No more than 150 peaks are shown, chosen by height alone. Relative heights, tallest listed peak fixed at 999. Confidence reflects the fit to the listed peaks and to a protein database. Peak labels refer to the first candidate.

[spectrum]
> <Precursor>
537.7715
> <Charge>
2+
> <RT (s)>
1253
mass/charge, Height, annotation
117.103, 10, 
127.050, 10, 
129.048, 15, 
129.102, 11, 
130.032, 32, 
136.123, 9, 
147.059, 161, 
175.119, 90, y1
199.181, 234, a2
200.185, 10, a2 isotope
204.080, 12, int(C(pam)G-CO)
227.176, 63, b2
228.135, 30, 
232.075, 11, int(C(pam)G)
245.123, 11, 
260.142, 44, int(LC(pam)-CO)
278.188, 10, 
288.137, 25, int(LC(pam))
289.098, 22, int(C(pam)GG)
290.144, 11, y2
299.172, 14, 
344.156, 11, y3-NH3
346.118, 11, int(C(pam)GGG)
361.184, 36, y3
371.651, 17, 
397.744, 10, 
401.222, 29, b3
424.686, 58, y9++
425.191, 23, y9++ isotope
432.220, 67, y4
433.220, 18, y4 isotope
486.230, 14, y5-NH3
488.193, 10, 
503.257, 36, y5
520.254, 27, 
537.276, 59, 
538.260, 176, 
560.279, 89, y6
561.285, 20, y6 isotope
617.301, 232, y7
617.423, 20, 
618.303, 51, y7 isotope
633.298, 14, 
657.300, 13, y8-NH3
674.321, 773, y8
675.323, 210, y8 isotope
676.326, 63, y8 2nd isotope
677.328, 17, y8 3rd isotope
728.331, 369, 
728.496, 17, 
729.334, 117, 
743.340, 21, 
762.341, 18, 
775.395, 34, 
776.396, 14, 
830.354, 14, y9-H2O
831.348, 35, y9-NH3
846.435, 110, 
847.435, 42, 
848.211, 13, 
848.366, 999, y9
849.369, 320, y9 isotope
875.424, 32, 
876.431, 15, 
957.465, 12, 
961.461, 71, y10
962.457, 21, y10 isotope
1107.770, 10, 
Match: LLC(pam)GGGAAADR (strong, 90%)
Formula: C43H75N15O15S
Error: -0.3 ppm
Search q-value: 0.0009
Measured neutral mass: 1073.528 Da

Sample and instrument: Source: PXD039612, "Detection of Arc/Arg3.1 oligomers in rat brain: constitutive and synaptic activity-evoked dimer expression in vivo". The sample was prepared from Rattus norvegicus. Digestion protease: trypsin. The measurements used Orbitrap Exploris 480 as the mass spectrometer and HCD for fragmentation.